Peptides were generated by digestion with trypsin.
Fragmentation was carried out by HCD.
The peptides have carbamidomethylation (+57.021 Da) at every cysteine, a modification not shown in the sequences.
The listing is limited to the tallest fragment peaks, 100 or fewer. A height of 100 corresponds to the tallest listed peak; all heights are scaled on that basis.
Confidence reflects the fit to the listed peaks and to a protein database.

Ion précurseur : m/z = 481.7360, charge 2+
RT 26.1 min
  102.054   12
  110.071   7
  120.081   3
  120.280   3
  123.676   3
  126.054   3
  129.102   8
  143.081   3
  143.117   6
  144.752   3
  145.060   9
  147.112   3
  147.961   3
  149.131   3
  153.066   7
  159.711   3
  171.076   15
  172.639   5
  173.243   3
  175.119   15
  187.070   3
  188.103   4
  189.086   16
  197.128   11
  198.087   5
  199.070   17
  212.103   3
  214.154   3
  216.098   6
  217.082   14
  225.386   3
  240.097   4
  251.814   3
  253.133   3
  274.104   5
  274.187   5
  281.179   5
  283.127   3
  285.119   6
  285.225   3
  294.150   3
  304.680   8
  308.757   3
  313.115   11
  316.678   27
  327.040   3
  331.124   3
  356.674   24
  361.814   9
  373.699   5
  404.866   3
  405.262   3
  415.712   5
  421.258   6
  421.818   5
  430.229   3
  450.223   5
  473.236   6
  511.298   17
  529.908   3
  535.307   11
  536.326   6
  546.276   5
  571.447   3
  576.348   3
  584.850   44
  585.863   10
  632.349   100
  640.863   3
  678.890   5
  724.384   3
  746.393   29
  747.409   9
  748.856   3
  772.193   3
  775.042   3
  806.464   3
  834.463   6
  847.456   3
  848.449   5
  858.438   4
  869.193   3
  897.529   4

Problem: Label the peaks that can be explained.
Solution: 175.119 = y1 +R, 274.187 = y2 +V, 421.258 = y3 +F, 632.349 = y5 +PN, 316.678 = y5(2+), 746.393 = y6 +N, 373.699 = y6(2+), 217.082 = b2 +N[+0.9840]T, 331.124 = b3 +N, 415.712 = y7-NH3(2+), 199.070 = b2-H2O, 313.115 = b3-H2O, 189.086 = a2, 188.103 = int. TN-CO, 198.087 = int. TN-H2O, 212.103 = int. NP, 216.098 = int. TN, 120.081 = imm(F)

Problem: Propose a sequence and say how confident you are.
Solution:
1) N[+0.9840]TNPNFVR (prob. 99%)

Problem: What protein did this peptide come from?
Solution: Myosin-10 (MYH10, P35580), residues 670 to 677 (other genes whose proteins hold it: 1).

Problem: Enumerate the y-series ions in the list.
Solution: y1, y2, y3, y5 and y6.

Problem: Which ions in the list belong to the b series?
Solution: b2 and b3.